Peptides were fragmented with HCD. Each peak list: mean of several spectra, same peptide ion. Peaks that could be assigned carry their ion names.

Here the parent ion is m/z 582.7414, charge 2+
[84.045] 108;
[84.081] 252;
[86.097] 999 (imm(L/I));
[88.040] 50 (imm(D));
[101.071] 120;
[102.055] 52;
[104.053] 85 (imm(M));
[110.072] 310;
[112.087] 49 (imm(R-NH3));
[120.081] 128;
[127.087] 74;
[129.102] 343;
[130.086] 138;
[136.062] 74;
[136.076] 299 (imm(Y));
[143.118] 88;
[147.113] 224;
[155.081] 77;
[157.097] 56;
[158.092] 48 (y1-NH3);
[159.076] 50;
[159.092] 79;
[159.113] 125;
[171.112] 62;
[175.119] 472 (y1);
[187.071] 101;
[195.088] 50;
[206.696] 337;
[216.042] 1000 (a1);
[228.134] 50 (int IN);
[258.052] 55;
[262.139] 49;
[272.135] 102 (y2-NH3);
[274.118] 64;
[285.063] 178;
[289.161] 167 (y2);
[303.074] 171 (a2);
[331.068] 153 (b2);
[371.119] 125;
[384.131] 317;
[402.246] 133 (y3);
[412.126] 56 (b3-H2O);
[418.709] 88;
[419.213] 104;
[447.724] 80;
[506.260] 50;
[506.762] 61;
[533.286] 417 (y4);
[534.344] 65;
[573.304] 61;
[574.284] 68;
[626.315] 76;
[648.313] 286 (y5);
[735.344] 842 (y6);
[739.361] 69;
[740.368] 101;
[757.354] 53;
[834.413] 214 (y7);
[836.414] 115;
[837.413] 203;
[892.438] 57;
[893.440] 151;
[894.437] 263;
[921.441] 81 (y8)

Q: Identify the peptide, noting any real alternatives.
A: Y(ph)SVSDMINR [0.95]

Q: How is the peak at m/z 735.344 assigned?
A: Peak m/z 735.344 -> y6: the last 6 residues (SDMINR), charge 1+.

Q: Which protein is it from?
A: ATP-dependent 6-phosphofructokinase isozyme 1 (pfkA, P0A796), residues 56 to 64.

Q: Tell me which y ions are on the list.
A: y1, y2, y3, y4, y5, y6, y7 and y8.

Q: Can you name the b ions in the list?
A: b2.